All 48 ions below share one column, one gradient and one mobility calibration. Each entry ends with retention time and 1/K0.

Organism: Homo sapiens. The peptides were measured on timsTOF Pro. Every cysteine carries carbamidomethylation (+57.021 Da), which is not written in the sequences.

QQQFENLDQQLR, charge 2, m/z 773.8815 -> 1/K0 1.011, RT 47.5 min
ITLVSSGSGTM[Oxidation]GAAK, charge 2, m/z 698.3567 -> 1/K0 0.974, RT 32.9 min
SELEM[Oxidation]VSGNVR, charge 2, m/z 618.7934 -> 1/K0 0.907, RT 34.0 min
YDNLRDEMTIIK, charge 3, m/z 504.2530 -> 1/K0 0.796, RT 52.4 min
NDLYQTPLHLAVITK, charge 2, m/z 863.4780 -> 1/K0 1.154, RT 66.9 min
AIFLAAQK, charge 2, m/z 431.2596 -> 1/K0 0.792, RT 39.1 min
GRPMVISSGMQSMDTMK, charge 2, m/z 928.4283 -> 1/K0 1.138, RT 47.9 min
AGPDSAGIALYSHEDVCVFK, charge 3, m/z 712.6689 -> 1/K0 0.898, RT 64.1 min
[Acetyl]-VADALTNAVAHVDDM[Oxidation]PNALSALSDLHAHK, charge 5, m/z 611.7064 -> 1/K0 0.927, RT 65.8 min
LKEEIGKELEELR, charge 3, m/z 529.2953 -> 1/K0 0.840, RT 47.8 min
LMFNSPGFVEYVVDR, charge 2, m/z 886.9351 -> 1/K0 1.108, RT 87.4 min
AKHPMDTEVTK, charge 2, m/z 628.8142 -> 1/K0 0.907, RT 6.2 min
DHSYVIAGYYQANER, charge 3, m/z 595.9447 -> 1/K0 0.889, RT 45.6 min
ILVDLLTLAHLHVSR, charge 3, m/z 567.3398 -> 1/K0 0.872, RT 82.7 min
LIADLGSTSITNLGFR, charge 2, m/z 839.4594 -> 1/K0 1.072, RT 81.8 min
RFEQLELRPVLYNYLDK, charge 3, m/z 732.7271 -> 1/K0 0.953, RT 72.5 min
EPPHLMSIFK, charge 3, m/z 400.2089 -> 1/K0 0.773, RT 57.3 min
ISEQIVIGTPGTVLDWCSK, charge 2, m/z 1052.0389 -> 1/K0 1.203, RT 83.6 min
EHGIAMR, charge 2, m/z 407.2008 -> 1/K0 0.764, RT 9.8 min
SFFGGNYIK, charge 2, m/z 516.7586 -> 1/K0 0.859, RT 53.6 min
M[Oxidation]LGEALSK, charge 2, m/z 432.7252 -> 1/K0 0.786, RT 25.5 min
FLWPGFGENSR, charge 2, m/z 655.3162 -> 1/K0 0.950, RT 73.6 min
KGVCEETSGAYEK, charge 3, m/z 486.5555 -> 1/K0 0.789, RT 18.3 min
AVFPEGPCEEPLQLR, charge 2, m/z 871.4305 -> 1/K0 1.068, RT 67.3 min
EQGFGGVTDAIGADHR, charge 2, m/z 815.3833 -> 1/K0 1.032, RT 45.8 min
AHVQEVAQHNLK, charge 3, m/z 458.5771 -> 1/K0 0.780, RT 17.0 min
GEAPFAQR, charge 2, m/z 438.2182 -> 1/K0 0.800, RT 23.6 min
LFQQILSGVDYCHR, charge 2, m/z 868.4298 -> 1/K0 1.135, RT 64.9 min
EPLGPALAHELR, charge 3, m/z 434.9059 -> 1/K0 0.814, RT 48.0 min
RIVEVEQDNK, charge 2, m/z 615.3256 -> 1/K0 0.912, RT 18.4 min
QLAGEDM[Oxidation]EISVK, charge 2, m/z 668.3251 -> 1/K0 0.945, RT 37.9 min
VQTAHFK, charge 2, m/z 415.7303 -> 1/K0 0.780, RT 2.5 min
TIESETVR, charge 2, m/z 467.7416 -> 1/K0 0.807, RT 21.2 min
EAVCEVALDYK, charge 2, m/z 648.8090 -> 1/K0 0.942, RT 48.2 min
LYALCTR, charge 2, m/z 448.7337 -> 1/K0 0.827, RT 35.0 min
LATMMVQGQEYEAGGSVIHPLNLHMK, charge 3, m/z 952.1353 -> 1/K0 1.102, RT 67.6 min
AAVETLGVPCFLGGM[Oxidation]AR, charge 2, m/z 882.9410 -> 1/K0 1.094, RT 75.0 min
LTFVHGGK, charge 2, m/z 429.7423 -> 1/K0 0.784, RT 17.8 min
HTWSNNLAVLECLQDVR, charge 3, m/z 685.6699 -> 1/K0 0.949, RT 74.2 min
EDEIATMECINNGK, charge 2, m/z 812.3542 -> 1/K0 1.049, RT 47.1 min
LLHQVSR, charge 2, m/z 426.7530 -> 1/K0 0.805, RT 13.0 min
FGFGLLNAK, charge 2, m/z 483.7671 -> 1/K0 0.837, RT 67.4 min
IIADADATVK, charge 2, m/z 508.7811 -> 1/K0 0.860, RT 36.9 min
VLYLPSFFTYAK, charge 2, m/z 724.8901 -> 1/K0 1.018, RT 92.0 min
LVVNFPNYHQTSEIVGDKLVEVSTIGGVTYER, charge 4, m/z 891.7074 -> 1/K0 0.955, RT 85.5 min
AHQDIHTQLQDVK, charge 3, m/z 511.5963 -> 1/K0 0.825, RT 24.8 min
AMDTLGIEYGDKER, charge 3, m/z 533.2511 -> 1/K0 0.867, RT 43.7 min
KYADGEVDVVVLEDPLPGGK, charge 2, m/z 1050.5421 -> 1/K0 1.209, RT 69.6 min